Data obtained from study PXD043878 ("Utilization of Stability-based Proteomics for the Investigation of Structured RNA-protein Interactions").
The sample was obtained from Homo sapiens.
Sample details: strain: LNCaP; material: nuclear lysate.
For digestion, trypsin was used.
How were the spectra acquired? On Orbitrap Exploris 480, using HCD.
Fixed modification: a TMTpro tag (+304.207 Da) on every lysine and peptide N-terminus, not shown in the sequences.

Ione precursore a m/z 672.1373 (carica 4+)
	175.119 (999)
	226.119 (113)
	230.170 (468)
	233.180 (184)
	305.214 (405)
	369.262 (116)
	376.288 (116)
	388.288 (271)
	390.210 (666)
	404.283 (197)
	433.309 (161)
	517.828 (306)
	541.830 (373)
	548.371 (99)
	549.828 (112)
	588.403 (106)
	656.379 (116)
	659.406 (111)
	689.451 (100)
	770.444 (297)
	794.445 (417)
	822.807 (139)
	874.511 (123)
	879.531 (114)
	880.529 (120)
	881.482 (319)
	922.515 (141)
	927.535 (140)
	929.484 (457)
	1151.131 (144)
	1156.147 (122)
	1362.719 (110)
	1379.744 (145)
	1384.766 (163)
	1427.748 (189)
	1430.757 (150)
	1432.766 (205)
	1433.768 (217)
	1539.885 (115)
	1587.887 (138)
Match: KM(ox)VDPEKPQLGMIDR (prob. 90%)
Molecular formula: C99[13C]21H204N24[15N]6O33S2
Calculated monoisotopic mass: 2684.5175 Da
Mass error: +1.0 ppm
Bonds covered: 4 of 14
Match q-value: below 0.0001
Source protein: Poly [ADP-ribose] polymerase 1 (PARP1, P09874)
Protein's organism: Homo sapiens
Measured neutral mass: 2684.520 Da
Assignments:
y1: 175.119
y8: 929.484
y11^2+: 794.445
whole tag: 305.214
y11: 1587.887
b1^2+: 369.262
b4^2+: 549.828
PEK internal: 659.406